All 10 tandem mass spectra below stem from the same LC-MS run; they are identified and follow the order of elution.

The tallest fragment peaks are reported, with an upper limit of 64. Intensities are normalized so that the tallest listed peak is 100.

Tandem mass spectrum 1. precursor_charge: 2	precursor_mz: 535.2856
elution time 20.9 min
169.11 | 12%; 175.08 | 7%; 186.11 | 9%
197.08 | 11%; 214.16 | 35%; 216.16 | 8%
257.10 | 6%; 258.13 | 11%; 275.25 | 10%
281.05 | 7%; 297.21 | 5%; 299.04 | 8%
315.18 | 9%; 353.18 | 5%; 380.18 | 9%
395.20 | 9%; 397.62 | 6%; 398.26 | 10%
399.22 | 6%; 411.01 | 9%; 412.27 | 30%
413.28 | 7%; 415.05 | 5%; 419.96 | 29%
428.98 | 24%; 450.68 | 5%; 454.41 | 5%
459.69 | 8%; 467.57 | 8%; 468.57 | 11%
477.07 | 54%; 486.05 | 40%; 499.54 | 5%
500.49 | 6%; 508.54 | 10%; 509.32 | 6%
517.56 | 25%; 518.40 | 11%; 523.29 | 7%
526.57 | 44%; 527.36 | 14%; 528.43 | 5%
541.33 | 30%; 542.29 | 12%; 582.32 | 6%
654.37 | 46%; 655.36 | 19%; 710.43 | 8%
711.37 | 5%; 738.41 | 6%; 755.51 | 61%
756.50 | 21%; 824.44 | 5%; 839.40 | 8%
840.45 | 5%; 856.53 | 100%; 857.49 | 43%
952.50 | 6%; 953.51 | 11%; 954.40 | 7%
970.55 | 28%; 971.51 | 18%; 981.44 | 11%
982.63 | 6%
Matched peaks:
186.11 a2
197.08 b2-NH3
214.16 b2
258.13 y2-NH3
275.25 y2
297.21 b3-H2O
315.18 b3
395.20 y3-NH3
398.26 b4-H2O
412.27 y3
413.28 y3 iso1
419.96 y7-H2O^2
428.98 y7^2
486.05 y8^2
523.29 y4-H2O
526.57 precursor-H2O^2
541.33 y4
542.29 y4 iso1
654.37 y5
655.36 y5 iso1
738.41 y6-NH3
755.51 y6
756.50 y6 iso1
856.53 y7
857.49 y7 iso1
952.50 y8-H2O
953.51 y8-NH3
954.40 y8-NH3 iso1
970.55 y8
971.51 y8 iso1
Peptide: VNTTIEHQK
Estimated confidence: very strong
Other candidates: n/a
Modified residues: none | Calculated monoisotopic mass: 1068.5564 Da | Precursor error: +0.3 ppm | Bond coverage: 7 of 8 | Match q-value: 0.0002

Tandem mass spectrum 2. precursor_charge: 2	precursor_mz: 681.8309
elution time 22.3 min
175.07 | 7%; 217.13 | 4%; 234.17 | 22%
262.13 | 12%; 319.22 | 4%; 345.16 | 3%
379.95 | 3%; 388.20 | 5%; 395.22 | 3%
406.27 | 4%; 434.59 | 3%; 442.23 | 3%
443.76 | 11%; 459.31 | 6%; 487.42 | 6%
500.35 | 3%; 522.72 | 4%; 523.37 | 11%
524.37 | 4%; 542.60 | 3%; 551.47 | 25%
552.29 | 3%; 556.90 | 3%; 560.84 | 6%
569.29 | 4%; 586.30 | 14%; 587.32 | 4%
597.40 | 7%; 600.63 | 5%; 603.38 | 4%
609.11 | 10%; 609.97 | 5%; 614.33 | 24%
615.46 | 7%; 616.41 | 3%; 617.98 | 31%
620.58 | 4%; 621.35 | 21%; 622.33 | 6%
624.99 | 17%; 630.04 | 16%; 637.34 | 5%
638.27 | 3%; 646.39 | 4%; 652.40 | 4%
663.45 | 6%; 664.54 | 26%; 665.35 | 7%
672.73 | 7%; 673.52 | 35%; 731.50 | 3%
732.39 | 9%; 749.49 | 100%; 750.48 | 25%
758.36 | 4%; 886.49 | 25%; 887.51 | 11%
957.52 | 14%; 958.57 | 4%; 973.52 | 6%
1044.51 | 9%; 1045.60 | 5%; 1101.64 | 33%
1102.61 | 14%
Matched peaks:
234.17 a2
262.13 b2
319.22 b3
388.20 b4-H2O
406.27 b4
443.76 y7^2
459.31 b5-H2O
523.37 y4
524.37 y4 iso1
551.47 y10^2
586.30 a6
609.11 b11^2
614.33 b6
615.46 b6 iso1
624.99 y11^2
652.40 y5
731.50 y6-H2O
732.39 y6-NH3
749.49 y6
750.48 y6 iso1
886.49 y7
887.51 y7 iso1
957.52 y8
958.57 y8 iso1
1044.51 y9
1045.60 y9 iso1
1101.64 y10
1102.61 y10 iso1
Peptide: NFGSAHPEGYRK
Estimated confidence: very strong
Other candidates: n/a
Modified residues: none | Calculated monoisotopic mass: 1361.6476 Da | Precursor error: -0.3 ppm | Bond coverage: 9 of 11 | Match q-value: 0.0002

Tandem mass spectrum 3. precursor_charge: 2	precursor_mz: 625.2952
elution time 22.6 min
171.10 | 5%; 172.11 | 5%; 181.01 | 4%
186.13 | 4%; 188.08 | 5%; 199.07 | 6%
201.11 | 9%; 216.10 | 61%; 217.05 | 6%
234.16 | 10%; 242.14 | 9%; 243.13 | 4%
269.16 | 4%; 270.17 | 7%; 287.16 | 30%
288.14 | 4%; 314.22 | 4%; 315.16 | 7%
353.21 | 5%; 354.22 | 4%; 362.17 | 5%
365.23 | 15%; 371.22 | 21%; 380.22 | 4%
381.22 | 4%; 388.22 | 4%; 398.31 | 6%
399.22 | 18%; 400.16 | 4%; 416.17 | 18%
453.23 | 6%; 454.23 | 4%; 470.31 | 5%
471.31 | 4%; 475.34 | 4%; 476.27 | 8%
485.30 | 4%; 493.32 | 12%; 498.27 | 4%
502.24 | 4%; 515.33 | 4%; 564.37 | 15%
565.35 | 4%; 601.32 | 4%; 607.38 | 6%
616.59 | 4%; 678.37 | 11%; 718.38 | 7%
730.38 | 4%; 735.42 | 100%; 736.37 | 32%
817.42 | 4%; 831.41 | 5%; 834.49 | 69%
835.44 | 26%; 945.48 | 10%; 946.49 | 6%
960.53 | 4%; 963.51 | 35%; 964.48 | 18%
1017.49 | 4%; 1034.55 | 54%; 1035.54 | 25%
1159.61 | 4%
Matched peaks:
188.08 a2
199.07 b2-NH3
216.10 b2
234.16 y2
269.16 b3-H2O
270.17 b3-NH3
287.16 b3
365.23 y3
388.22 a4
398.31 b4-H2O
399.22 b4-NH3
400.16 b4-NH3 iso1
416.17 b4
475.34 y4-H2O
476.27 y4-NH3
493.32 y4
498.27 b5-NH3
515.33 b5
564.37 y5
565.35 y5 iso1
678.37 y6
718.38 y7-NH3
735.42 y7
736.37 y7 iso1
817.42 y8-NH3
834.49 y8
835.44 y8 iso1
945.48 y9-H2O
963.51 y9
964.48 y9 iso1
1017.49 y10-NH3
1034.55 y10
1035.54 y10 iso1
Peptide: TNAEVGNAQMSK
Estimated confidence: very strong
Other candidates: n/a
Modified residues: none | Calculated monoisotopic mass: 1248.5769 Da | Precursor error: -0.8 ppm | Bond coverage: 9 of 11 | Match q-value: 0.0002

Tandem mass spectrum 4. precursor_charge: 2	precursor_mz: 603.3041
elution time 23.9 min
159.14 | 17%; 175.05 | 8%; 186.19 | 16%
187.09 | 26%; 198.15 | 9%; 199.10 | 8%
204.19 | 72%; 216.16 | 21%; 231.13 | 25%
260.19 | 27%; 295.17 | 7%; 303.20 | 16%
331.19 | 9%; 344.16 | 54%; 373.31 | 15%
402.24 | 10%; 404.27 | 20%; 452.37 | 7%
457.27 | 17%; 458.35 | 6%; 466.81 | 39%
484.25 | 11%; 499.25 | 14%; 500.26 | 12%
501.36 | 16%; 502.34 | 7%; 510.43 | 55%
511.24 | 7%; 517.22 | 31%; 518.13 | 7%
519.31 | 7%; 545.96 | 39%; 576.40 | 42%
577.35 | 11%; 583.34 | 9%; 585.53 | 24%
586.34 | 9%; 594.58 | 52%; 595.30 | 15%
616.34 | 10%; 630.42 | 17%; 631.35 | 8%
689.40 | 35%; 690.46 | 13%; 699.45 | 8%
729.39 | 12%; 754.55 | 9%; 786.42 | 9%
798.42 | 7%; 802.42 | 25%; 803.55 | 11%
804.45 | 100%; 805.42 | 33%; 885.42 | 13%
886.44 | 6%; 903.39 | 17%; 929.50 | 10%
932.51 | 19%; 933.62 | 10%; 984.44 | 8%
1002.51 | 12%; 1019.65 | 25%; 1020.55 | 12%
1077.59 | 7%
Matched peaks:
159.14 a2
186.19 y2-H2O
187.09 b2
204.19 y2
303.20 y3
344.16 b7^2
402.24 b4
404.27 y4
452.37 b9^2
466.81 y9^2
499.25 b5-H2O
501.36 y5-H2O or y10-H2O^2
510.43 y10^2
517.22 b5
518.13 b5 iso1
519.31 y5
545.96 y11^2
576.40 y6
577.35 y6 iso1
594.58 precursor-H2O^2
630.42 b6
631.35 b6 iso1
689.40 y7
690.46 y7 iso1
786.42 y8-H2O
802.42 b8
803.55 b8 iso1
804.45 y8
805.42 y8 iso1
885.42 b9-H2O
903.39 b9
932.51 y9
933.62 y9 iso1
984.44 b10-H2O
1002.51 b10
1019.65 y10
1020.55 y10 iso1
Peptide: DASKDLGDTVGK
Estimated confidence: very strong
Other candidates: n/a
Modified residues: none | Calculated monoisotopic mass: 1204.5935 Da | Precursor error: +0.1 ppm | Bond coverage: 10 of 11 | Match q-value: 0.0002

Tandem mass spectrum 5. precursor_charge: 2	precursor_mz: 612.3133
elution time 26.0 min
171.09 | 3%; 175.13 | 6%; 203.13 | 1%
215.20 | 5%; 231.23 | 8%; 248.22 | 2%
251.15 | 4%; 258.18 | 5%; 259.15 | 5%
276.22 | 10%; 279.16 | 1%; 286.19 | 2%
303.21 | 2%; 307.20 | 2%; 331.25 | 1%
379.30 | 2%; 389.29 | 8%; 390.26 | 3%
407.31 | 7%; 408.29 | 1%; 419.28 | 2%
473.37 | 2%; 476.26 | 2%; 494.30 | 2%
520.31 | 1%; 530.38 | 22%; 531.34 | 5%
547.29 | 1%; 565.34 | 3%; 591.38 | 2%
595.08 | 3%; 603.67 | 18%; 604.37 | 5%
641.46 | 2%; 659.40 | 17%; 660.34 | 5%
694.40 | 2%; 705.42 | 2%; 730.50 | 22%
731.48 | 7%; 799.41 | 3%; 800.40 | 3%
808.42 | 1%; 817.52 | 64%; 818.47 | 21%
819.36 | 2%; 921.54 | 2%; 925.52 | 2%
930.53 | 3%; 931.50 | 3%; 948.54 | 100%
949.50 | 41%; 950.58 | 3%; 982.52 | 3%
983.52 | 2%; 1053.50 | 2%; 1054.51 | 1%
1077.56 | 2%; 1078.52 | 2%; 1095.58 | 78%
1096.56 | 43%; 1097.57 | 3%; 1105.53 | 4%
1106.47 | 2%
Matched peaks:
175.13 y1
248.22 a2
258.18 b2-H2O
276.22 b2
286.19 y2-NH3
303.21 y2
379.30 a3
389.29 b3-H2O
407.31 b3
408.29 b3 iso1
473.37 y4
476.26 b4-H2O
494.30 b4
530.38 y5
531.34 y5 iso1
547.29 b5-H2O
565.34 b5
603.67 precursor-H2O^2
641.46 y6-H2O
659.40 y6
660.34 y6 iso1
694.40 b6
730.50 y7
731.48 y7 iso1
799.41 y8-H2O
808.42 b8
817.52 y8
818.47 y8 iso1
921.54 b9
930.53 y9-H2O
931.50 y9-NH3
948.54 y9
949.50 y9 iso1
1077.56 y10-H2O
1078.52 y10-NH3
1095.58 y10
1096.56 y10 iso1
Peptide: KFMSAEGGLQR
Estimated confidence: very strong
Other candidates: n/a
Modified residues: none | Calculated monoisotopic mass: 1222.6128 Da | Precursor error: -0.6 ppm | Bond coverage: 10 of 10 | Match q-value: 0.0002

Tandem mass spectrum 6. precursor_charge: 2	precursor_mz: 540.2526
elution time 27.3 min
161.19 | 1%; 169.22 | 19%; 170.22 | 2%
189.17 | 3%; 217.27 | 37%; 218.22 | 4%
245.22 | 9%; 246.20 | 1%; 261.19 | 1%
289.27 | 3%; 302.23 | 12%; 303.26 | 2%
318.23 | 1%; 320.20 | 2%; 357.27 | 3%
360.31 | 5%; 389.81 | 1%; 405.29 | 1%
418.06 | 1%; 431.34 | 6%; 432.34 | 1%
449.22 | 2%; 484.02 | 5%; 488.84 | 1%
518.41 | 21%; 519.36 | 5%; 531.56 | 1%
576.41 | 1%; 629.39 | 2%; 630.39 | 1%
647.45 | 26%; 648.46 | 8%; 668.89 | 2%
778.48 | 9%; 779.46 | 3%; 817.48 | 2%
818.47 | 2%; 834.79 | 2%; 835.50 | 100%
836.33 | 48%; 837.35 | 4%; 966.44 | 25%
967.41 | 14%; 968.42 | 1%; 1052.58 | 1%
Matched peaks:
217.27 a2
245.22 b2
289.27 y3
302.23 b3
360.31 y4
431.34 y5
432.34 y5 iso1
484.02 y10^2
518.41 y6
519.36 y6 iso1
647.45 y7
648.46 y7 iso1
778.48 y8
779.46 y8 iso1
817.48 y9-H2O
835.50 y9
836.33 y9 iso1
966.44 y10
967.41 y10 iso1
Peptide: IMGMESAAGGR
Estimated confidence: very strong
Other candidates: n/a
Modified residues: none | Calculated monoisotopic mass: 1078.4899 Da | Precursor error: +0.6 ppm | Bond coverage: 8 of 10 | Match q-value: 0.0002

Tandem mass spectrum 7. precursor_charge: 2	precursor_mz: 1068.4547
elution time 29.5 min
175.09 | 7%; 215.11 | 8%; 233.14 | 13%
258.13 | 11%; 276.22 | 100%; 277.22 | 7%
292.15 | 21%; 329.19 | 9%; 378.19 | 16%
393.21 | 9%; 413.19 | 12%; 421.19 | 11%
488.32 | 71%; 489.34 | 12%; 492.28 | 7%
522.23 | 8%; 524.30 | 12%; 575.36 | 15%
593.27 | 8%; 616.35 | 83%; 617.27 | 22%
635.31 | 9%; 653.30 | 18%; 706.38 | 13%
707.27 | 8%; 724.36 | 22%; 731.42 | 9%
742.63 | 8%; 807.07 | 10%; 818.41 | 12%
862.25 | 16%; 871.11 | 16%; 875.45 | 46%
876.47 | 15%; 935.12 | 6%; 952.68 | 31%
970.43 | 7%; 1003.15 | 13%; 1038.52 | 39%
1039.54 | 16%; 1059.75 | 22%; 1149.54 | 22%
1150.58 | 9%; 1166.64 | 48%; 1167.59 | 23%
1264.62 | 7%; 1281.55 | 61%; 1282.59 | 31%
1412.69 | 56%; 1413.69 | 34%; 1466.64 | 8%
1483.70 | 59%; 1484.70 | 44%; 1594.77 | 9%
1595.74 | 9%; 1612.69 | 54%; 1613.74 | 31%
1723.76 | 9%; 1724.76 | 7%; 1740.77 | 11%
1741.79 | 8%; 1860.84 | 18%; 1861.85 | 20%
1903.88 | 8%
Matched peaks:
175.09 y1
215.11 b2-H2O
233.14 b2
258.13 y2-H2O
276.22 y2
378.19 b3-H2O
488.32 y4
489.34 y4 iso1
524.30 b4
616.35 y5
617.27 y5 iso1
635.31 b5-H2O
653.30 b5
706.38 b6-H2O
724.36 b6
731.42 y6
742.63 y13^2
807.07 y14^2
818.41 y7
871.11 y15^2
875.45 y8
876.47 y8 iso1
952.68 y16^2
970.43 b8
1003.15 y17^2
1038.52 y9
1039.54 y9 iso1
1059.75 precursor-H2O^2
1149.54 y10-NH3
1150.58 y10-NH3 iso1
1166.64 y10
1167.59 y10 iso1
1264.62 y11-NH3
1281.55 y11
1282.59 y11 iso1
1412.69 y12
1413.69 y12 iso1
1466.64 y13-NH3
1483.70 y13
1484.70 y13 iso1
1594.77 y14-H2O
1612.69 y14
1613.74 y14 iso1
1723.76 y15-NH3
1724.76 y15-NH3 iso1
1740.77 y15
1741.79 y15 iso1
1860.84 b16
1861.85 b16 iso1
1903.88 y16
Peptide: MTYQEAMDQYGSDKPDTR
Estimated confidence: very strong
Other candidates: n/a
Modified residues: none | Calculated monoisotopic mass: 2134.8936 Da | Precursor error: +0.6 ppm | Bond coverage: 16 of 17 | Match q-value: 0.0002

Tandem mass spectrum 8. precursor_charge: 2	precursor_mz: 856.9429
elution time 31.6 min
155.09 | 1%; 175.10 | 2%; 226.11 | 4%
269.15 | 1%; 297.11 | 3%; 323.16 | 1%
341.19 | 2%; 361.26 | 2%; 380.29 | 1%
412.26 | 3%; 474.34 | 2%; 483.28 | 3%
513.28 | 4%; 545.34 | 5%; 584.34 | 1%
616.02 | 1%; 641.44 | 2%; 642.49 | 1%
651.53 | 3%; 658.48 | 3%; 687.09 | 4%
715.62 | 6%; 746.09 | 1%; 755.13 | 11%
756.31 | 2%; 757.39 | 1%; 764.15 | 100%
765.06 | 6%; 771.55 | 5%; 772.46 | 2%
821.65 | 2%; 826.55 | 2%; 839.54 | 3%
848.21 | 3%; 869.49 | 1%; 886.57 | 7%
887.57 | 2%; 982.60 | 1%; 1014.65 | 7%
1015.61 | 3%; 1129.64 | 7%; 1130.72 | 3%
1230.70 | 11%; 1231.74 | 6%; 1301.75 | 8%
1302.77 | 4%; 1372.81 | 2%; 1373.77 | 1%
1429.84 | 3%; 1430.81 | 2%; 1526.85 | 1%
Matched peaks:
323.16 b4-H2O
341.19 b4
361.26 y3
412.26 b5
474.34 y4
483.28 b6
545.34 y5
584.34 b7
651.53 y12^2
658.48 y6
687.09 y13^2
715.62 y14^2
755.13 y15-H2O^2
764.15 y15^2
771.55 y7
772.46 y7 iso1
821.65 y16^2
848.21 precursor-H2O^2
886.57 y8
887.57 y8 iso1
1014.65 y9
1015.61 y9 iso1
1129.64 y10
1130.72 y10 iso1
1230.70 y11
1231.74 y11 iso1
1301.75 y12
1302.77 y12 iso1
1372.81 y13
1373.77 y13 iso1
1429.84 y14
1430.81 y14 iso1
Peptide: ADPGAATDKDLIALGER
Estimated confidence: very strong
Other candidates: n/a
Modified residues: none | Calculated monoisotopic mass: 1711.8741 Da | Precursor error: -1.7 ppm | Bond coverage: 14 of 16 | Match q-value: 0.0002

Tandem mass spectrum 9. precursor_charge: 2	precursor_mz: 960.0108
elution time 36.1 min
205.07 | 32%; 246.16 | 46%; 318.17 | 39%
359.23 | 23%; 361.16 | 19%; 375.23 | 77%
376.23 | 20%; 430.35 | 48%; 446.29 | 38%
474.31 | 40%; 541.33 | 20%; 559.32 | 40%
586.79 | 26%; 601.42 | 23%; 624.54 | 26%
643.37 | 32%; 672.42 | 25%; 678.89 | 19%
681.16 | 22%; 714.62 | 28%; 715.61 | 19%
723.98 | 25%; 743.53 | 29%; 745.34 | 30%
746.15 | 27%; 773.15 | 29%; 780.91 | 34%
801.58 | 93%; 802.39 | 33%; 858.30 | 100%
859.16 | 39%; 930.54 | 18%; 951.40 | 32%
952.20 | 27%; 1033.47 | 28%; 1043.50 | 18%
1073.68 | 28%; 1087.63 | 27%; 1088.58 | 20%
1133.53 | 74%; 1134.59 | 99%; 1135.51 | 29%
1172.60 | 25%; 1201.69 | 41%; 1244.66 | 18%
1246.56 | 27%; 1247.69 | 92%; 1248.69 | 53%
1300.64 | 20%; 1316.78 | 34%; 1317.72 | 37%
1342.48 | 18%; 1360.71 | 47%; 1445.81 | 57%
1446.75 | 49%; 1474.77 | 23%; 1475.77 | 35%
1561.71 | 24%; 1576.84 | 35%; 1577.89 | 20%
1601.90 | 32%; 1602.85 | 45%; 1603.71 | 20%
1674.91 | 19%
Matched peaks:
205.07 b2
246.16 y2
318.17 b3
359.23 y3
375.23 b4
376.23 b4 iso1
430.35 y4
446.29 a5
474.31 b5
541.33 y5-H2O
559.32 y5
601.42 y11^2
624.54 b12^2
672.42 y6
681.16 b13^2
714.62 y13-H2O^2
743.53 y7
745.34 b14^2
773.15 y14^2
780.91 b15^2
801.58 y15^2
951.40 precursor-H2O^2
1043.50 b10-H2O
1087.63 y10
1088.58 y10 iso1
1201.69 y11
1247.69 b12
1248.69 b12 iso1
1316.78 y12
1360.71 b13
1445.81 y13
1446.75 y13 iso1
1601.90 y15
Peptide: GFIGVEDNKTDAIEALVK
Estimated confidence: very strong
Other candidates: n/a
Modified residues: none | Calculated monoisotopic mass: 1918.0048 Da | Precursor error: +1.2 ppm | Bond coverage: 13 of 17 | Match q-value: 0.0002

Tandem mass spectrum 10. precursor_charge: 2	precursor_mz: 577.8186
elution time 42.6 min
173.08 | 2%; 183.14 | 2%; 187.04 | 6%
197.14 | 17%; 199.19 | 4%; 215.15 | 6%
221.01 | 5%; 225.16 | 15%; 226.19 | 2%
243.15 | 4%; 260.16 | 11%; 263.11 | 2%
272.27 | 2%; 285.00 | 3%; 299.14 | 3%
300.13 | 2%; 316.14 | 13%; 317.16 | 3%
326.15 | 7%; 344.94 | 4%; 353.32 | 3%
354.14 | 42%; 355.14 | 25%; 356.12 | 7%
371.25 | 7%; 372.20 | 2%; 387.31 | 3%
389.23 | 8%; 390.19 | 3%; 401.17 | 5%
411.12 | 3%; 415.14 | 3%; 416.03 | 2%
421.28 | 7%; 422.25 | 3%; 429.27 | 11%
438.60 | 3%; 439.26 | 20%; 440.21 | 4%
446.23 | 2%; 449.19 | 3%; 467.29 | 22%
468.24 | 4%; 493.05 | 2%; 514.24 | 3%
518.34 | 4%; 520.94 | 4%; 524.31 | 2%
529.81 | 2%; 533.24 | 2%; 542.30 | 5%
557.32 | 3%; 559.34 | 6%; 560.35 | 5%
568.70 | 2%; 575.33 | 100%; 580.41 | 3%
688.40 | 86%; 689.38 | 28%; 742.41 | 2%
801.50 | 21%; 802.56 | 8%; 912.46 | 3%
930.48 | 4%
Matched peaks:
197.14 a2
225.16 b2
243.15 y2-NH3
260.16 y2
326.15 a3
354.14 b3
371.25 y3-H2O
389.23 y3
390.19 y3 iso1
439.26 a4
449.19 b4-H2O
467.29 b4
468.24 b4 iso1
518.34 y4
557.32 y5-H2O
575.33 y5
580.41 b5
688.40 y6
689.38 y6 iso1
801.50 y7
802.56 y7 iso1
912.46 y8-H2O
930.48 y8
Peptide: (pyro)-QLEILGEELK
Estimated confidence: very strong
Other candidates: n/a
Modified residues: cyclisation to pyroglutamate on the N-terminus | Calculated monoisotopic mass: 1153.6231 Da | Precursor error: -0.4 ppm | Bond coverage: 7 of 9 | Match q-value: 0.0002

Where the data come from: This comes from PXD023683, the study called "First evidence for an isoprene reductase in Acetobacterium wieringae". Experimental condition: organism: enrichment culture (Acetobacterium wieringae and Comamonas sp.); material: cells; medium: H2/bicarbonate minimal medium; treatment: no isoprene; time: 10 days. The enzyme used for digestion was trypsin. Note that the data were acquired on Orbitrap Fusion Lumos with HCD fragmentation. Expect fragment mass errors of up to 0.5 m/z.